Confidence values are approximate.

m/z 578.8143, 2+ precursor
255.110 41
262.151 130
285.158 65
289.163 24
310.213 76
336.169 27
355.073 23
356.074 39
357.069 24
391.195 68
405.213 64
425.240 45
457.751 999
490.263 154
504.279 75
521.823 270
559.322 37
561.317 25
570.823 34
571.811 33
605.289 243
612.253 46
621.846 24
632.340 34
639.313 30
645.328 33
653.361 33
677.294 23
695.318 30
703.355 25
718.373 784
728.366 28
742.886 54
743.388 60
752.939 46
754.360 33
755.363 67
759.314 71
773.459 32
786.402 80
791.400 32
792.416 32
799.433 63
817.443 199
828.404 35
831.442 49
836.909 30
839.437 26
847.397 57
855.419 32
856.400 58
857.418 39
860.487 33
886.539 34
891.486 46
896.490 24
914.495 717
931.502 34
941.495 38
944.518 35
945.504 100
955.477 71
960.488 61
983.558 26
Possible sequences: {"LEPVLDVESR": 0.99}
Theoretical neutral mass: 1155.6136 Da
Mass error: +0.4 ppm
Cleavages seen: 7 of 9
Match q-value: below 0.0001
Order not shown by the fragments: L1-E2, S9-R10
Fragment annotation: 262.151 -> y2+ | 310.213 -> int(PVL) | 391.195 -> y3+ | 425.240 -> int(PVLD) | 457.751 -> y8++ | 490.263 -> y4+ | 605.289 -> y5+ | 718.373 -> y6+ | 799.433 -> y7-H2O+ | 817.443 -> y7+ | 896.490 -> y8-H2O+ | 914.495 -> y8+

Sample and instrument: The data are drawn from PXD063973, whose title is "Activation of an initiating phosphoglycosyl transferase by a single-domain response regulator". Sample species: Myxococcus xanthus DK 1622. Recorded for this sample: strain: DK1622 background; material: cells. Cleaved with trypsin. MS/MS on Orbitrap Exploris 480, fragmentation by HCD.